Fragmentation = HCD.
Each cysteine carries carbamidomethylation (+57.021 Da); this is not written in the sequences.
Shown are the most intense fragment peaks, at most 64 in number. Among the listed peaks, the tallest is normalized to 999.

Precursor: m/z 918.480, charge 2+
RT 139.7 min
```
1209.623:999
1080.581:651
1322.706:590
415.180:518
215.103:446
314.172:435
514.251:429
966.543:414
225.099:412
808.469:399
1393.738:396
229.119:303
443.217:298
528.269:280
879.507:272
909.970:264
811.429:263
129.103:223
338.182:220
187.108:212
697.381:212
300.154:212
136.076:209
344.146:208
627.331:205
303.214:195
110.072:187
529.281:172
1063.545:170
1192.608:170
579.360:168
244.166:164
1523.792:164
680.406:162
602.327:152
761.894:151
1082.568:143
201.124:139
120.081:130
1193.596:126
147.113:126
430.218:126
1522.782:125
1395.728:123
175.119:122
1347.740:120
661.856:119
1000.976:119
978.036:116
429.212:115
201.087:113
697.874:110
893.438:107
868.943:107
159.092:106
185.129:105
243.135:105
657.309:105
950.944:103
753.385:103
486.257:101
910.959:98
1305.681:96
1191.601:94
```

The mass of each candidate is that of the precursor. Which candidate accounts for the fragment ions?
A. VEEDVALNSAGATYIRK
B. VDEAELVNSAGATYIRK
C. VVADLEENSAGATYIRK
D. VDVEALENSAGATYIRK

D. Number of matched b and y ions: 10 for A, 14 for B, 11 for C and 22 for D.

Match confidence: near certain, 99%
What each peak is:
147.113 y1
303.214 y2
579.360 y4
680.406 y5
808.469 y7
879.507 y8
966.543 y9
1080.581 y10
1209.623 y11
1322.706 y12
661.856 y12^2
1393.738 y13
697.381 y13^2
1522.782 y14
761.894 y14^2
811.429 y15^2
868.943 y16^2
215.103 b2
314.172 b3
443.217 b4
514.251 b5
627.331 b6
129.103 y1-H2O
1063.545 y10-NH3
1191.601 y11-H2O
1192.608 y11-NH3
1305.681 y12-NH3
753.385 y14-NH3^2
187.108 a2
486.257 a5
909.970 parent-NH3^2
185.129 int AL
201.087 int EA
201.124 int VE-CO
229.119 int VE
243.135 int LE
300.154 int VEA
344.146 int DVE
415.180 int DVEA
136.076 imm Y
1523.792 y14 13C